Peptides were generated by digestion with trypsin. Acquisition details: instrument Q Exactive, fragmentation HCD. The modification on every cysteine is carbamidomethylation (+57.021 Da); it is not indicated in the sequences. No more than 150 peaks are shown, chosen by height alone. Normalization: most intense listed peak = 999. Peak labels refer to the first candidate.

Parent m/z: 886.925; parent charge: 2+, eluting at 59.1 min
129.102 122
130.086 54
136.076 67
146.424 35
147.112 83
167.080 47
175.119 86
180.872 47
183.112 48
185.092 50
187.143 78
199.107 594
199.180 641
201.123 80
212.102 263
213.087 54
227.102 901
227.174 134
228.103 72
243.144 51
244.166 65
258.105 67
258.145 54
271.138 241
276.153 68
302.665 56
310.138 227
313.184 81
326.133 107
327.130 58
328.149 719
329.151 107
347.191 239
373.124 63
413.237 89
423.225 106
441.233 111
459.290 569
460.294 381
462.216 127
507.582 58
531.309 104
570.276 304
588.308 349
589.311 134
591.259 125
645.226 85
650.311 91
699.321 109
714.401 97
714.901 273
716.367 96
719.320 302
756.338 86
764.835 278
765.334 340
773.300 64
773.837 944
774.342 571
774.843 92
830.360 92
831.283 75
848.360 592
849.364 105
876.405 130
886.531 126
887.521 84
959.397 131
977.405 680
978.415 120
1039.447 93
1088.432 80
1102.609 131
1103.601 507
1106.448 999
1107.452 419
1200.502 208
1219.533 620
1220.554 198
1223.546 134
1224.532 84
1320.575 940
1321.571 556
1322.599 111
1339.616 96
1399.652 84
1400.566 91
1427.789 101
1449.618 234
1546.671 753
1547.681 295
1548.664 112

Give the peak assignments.
* 147.112 = y1
* 276.153 = y2
* 347.191 = y3
* 462.216 = y4
* 591.259 = y5
* 719.320 = y6
* 848.360 = y7
* 977.405 = y8
* 1106.448 = y9
* 1219.533 = y10
* 1320.575 = y11
* 1449.618 = y12
* 1546.671 = y13
* 773.837 = y13^2+
* 227.174 = b2
* 129.102 = y1-18
* 130.086 = y1-17
* 258.145 = y2-18
* 830.360 = y7-18
* 959.397 = y8-18
* 1088.432 = y9-18
* 764.835 = y13-18^2+
* 765.334 = y13-17^2+
* 199.180 = a2
* 199.107 = int. PE-28
* 227.102 = int. PE
* 258.105 = int. EQ
* 310.138 = int. PET-18
* 328.149 = int. PET
* 441.233 = int. IPET
* 570.276 = int. PETLE
* 699.321 = int. PETLEE
* 228.103 = int. PE isotope
* 329.151 = int. PET isotope
* 774.342 = y13^2+ isotope
* 774.843 = y13^2+ 2nd isotope
* 849.364 = y7 isotope
* 978.415 = y8 isotope
* 1107.452 = y9 isotope
* 1321.571 = y11 isotope
* 1547.681 = y13 isotope

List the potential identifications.
IIPETLEEEQEDAEK
Probability correct: 99%

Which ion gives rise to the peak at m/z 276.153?
The annotation at m/z 276.153 is y2, which stands for the last 2 residues (EK), charge 1+.

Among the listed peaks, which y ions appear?
y1, y2, y3, y4, y5, y6, y7, y8, y9, y10, y11, y12 and y13.